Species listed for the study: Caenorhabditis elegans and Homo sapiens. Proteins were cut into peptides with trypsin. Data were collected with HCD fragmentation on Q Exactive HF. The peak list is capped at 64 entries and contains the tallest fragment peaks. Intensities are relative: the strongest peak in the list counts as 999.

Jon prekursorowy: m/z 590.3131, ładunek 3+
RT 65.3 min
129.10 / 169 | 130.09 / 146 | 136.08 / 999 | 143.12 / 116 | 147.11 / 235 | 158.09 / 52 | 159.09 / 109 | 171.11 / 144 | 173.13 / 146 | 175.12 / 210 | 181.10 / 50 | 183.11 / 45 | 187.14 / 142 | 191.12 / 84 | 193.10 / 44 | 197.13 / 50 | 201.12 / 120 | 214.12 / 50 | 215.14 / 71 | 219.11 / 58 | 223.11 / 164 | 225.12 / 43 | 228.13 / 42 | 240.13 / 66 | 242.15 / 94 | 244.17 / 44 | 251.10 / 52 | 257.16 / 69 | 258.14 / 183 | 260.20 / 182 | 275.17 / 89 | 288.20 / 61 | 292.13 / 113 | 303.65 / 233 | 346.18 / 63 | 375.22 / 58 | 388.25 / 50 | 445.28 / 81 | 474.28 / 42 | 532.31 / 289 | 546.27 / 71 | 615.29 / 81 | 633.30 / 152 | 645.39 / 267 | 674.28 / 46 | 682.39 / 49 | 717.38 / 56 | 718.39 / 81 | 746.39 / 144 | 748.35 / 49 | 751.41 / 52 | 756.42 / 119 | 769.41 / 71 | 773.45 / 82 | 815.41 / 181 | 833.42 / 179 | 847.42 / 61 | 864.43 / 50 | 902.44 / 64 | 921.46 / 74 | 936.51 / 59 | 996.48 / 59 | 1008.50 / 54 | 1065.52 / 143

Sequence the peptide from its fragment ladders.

A precursor at m/z 590.3131 with charge 3+ means a neutral mass of 1767.917 Da.

y-ion series, C-terminus onward, starting at 19.018 (water plus a proton):
y1 147.11: +128.09 = K
y2 275.17: +128.06 = Q
y3 388.25: +113.08 = L/I
y4 445.28: +57.03 = G
y5 532.31: +87.03 = S
y6 645.39: +113.08 = L/I
y7 773.45: +128.06 = Q
y8 936.51: +163.06 = Y
From the last y ion to the intact peptide (MH+): 832.41 = an unread stretch

b ladder from the N-terminus, baseline proton = 1.007:
b(n) 546.27: +545.26 = an unread stretch
b(n) 633.30: +87.03 = S
b(n) 746.39: +113.09 = L/I
b(n) 833.42: +87.03 = S
b(n) 996.48: +163.06 = Y

Putting the steps together: <545.26>SLSYQLSGLQK. This is not a full sequence. L is written for L/I.

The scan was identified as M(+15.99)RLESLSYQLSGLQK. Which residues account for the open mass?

Gap 545.26 -> M(+15.99)RLE (545.263)
Total: 1767.919 Da calculated, 1767.917 Da from the precursor.

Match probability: 99%
Fragment ions: 129.10 -> y1-H2O | 130.09 -> y1-NH3 | 136.08 -> imm. Y | 143.12 -> internal-GL-CO | 147.11 -> y1 | 171.11 -> internal-GL | 173.13 -> internal-SL-CO | 183.11 -> internal-SL-H2O | 201.12 -> internal-SL | 223.11 -> internal-SY-CO | 242.15 -> internal-QL | 251.10 -> internal-SY | 257.16 -> y2-H2O | 258.14 -> y2-NH3 | 275.17 -> y2 | 292.13 -> internal-YQ | 388.25 -> y3 | 445.28 -> y4 | 532.31 -> y5 | 546.27 -> b4 | 615.29 -> b5-H2O | 633.30 -> b5 | 645.39 -> y6 | 682.39 -> b6-CH4SO | 718.39 -> a6 | 746.39 -> b6 | 756.42 -> y7-NH3 | 769.41 -> b7-CH4SO | 773.45 -> y7 | 815.41 -> b7-H2O | 833.42 -> b7 | 936.51 -> y8 | 996.48 -> b8